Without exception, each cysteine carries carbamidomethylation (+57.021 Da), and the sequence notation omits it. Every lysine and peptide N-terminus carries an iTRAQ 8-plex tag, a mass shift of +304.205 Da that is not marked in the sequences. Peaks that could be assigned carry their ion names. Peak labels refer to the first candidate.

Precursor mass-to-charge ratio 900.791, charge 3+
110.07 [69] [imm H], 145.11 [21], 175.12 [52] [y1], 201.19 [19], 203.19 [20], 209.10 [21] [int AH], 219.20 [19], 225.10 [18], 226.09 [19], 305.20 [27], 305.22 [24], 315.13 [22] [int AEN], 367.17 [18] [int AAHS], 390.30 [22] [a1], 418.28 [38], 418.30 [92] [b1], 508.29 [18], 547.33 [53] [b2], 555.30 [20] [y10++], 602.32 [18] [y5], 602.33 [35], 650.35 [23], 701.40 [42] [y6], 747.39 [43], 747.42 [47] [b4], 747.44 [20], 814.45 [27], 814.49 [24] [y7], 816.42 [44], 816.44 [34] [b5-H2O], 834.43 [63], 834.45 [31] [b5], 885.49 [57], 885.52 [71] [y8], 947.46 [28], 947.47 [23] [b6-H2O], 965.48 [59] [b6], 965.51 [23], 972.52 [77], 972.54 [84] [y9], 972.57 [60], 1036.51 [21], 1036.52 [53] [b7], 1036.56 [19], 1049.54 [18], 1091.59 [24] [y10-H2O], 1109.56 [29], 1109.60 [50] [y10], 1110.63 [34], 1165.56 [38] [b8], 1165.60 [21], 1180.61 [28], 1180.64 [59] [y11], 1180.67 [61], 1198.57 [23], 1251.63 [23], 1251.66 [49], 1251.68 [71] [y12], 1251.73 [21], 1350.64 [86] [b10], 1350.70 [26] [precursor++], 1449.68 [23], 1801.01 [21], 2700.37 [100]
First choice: IEAESMAENAVAAHSALVAQVER - 99%
Mods: only the fixed ones
Formula: C107[13C]7H190N33[15N]O39S
Theoretical neutral mass: 2699.3855 Da
Intensity explained: 50%

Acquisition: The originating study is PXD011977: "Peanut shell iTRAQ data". Species of origin: Arachis hypogaea. Experimental condition: run type: fraction series; material: shell; extract: high-pH reversed-phase peptide fraction; itraq channels: mixed treatment conditions. The protein sample was treated with trypsin for digestion. Mass spectrometer used: TripleTOF 5600.